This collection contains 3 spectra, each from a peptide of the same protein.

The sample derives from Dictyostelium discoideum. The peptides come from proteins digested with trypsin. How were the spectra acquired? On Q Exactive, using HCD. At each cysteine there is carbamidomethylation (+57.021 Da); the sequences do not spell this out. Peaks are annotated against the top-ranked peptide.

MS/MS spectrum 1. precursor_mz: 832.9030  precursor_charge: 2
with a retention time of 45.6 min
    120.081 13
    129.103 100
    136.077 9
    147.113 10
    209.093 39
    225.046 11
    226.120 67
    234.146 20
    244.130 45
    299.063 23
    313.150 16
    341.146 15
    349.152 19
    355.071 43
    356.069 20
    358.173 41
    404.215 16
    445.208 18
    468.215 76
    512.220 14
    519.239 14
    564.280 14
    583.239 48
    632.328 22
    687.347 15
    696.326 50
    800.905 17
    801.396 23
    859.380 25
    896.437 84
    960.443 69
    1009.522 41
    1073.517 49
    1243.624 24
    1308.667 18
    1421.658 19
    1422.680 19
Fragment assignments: 147.113 is y1+ +K; 234.146 is y2+ +S; 468.215 is y4+ +SM(+15.99); 583.239 is y5+ +D; 696.326 is y6+ +L; 859.380 is y7+ +Y; 960.443 is y8+ +T; 1073.517 is y9+ +I; 1421.658 is y12+ +NSF; 244.130 is b2+ +DK; 358.173 is b3+ +N; 445.208 is b4+ +S; 129.103 is y1-H2O+; 404.215 is y4-CH4SO+; 519.239 is y5-CH4SO+; 632.328 is y6-CH4SO+; 896.437 is y8-CH4SO+; 1009.522 is y9-CH4SO+; 1243.624 is y11-CH4SO+; 226.120 is b2-H2O+; 341.146 is b3-NH3+; 687.347 is b6-H2O+; 349.152 is int. NSF; 120.081 is immonium F; 136.077 is immonium Y
Peptide call: DKNSFITYLDSM(+15.99)SK
Conf.: 99%

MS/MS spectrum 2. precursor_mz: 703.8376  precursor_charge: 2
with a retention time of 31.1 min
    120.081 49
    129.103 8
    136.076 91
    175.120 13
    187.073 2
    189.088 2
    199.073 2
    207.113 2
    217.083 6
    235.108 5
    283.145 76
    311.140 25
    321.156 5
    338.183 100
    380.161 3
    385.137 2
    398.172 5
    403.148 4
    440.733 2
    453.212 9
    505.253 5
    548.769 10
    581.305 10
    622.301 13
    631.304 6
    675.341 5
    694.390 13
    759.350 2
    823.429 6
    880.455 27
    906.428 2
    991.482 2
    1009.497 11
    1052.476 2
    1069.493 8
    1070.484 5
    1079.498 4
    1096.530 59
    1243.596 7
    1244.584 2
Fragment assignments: 175.120 is y1+ +R; 338.183 is y2+ +Y; 453.212 is y3+ +D; 581.305 is y4+ +K; 694.390 is y5+ +I; 823.429 is y6+ +E; 880.455 is y7+ +G; 440.733 is y7++; 1009.497 is y8+ +E; 505.253 is y8++; 1096.530 is y9+ +S; 548.769 is y9++; 1243.596 is y10+ +F; 622.301 is y10++; 311.140 is b2+ +YF; 398.172 is b3+ +S; 1069.493 is b9+; 321.156 is y2-NH3+; 991.482 is y8-H2O+; 1079.498 is y9-NH3+; 380.161 is b3-H2O+; 283.145 is a2+; 187.073 is int. EG; 189.088 is int. SE-CO; 199.073 is int. SE-H2O; 207.113 is int. FS-CO; 217.083 is int. SE; 235.108 is int. FS; 403.148 is int. SEGE; 120.081 is immonium F; 136.076 is immonium Y
Peptide call: YFSEGEIKDYR
Conf.: 99%

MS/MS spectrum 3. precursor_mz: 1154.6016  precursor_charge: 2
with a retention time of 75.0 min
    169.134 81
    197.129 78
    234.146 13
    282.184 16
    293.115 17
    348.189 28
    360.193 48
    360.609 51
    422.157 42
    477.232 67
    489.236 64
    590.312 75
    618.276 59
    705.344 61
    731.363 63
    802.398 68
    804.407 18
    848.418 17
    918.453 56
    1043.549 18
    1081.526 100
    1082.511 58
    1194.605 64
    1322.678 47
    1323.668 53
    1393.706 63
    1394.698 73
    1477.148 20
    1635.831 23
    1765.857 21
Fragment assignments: 234.146 is y2+ +SK; 348.189 is y3+ +N; 477.232 is y4+ +E; 590.312 is y5+ +I; 705.344 is y6+ +D; 804.407 is y7+ +V; 918.453 is y8+ +N; 1081.526 is y9+ +Y; 1194.605 is y10+ +L; 1322.678 is y11+ +Q; 1393.706 is y12+ +A; 1635.831 is y14+ +EL; 282.184 is b3+ +LAP; 802.398 is b7+; 169.134 is int. PV-CO; 197.129 is int. PV; 293.115 is int. YE; 360.193 is int. PVY; 422.157 is int. YEE; 489.236 is int. PVYE; 618.276 is int. PVYEE; 731.363 is int. PVYEEL; 1394.698 is y12+ isotope
Peptide call: LAPVYEELAQLYNVDIENSK
Conf.: 99%

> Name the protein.
Thioredoxin domain-containing protein (DDB_G0293378, Q54BW3).

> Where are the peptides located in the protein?
LAPVYEELAQLYNVDIENSK (57-76), YFSEGEIKDYR (104-114), DKNSFITYLDSMSK (118-131).

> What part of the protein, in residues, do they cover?
45/417 residues (11%).